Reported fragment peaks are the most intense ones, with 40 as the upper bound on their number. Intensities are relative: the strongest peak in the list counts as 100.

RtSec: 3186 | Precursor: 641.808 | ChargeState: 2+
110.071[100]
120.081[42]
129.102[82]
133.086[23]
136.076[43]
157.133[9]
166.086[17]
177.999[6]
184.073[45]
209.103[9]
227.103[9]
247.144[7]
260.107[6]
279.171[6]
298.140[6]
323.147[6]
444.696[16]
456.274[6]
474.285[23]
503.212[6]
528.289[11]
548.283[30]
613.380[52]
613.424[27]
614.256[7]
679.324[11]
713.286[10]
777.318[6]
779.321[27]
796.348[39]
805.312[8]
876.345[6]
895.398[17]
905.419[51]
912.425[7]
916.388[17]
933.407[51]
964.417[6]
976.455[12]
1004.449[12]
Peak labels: 166.086: y(1) +F, 279.171: y(2) +L, 796.348: b(6), 933.407: b(7) +H, 1004.449: b(8) +A, 779.321: b(6)-NH3, 916.388: b(7)-NH3, 905.419: a(7), 976.455: a(8), 209.103: int. HA, 260.107: int. MQ, 323.147: int. NHA, 110.071: imm(H), 120.081: imm(F), 136.076: imm(Y)
Rank 1: KYMQMNHALF
Confidence: high
Other contenders: none close
PTMs: none
Formula: C58H87N15O14S2
Explained intensity: 50%
From protein: 1-phosphatidylinositol 4,5-bisphosphate phosphodiesterase gamma-2 (PLCG2, P16885)
Organism: Homo sapiens
Precursor neutral mass: 1281.601 Da
Stretches of unproven order: K1-N6

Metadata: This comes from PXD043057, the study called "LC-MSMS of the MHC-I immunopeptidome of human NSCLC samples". The material is from Homo sapiens. Recorded for this sample: material: lung tumor tissue; clinical group: non-small cell lung carcinoma; extract: MHC class I immunoprecipitation (W6/32), eluted peptides. Which protease was used? None; the peptides were measured undigested. The mass spectrometer was orbitrap.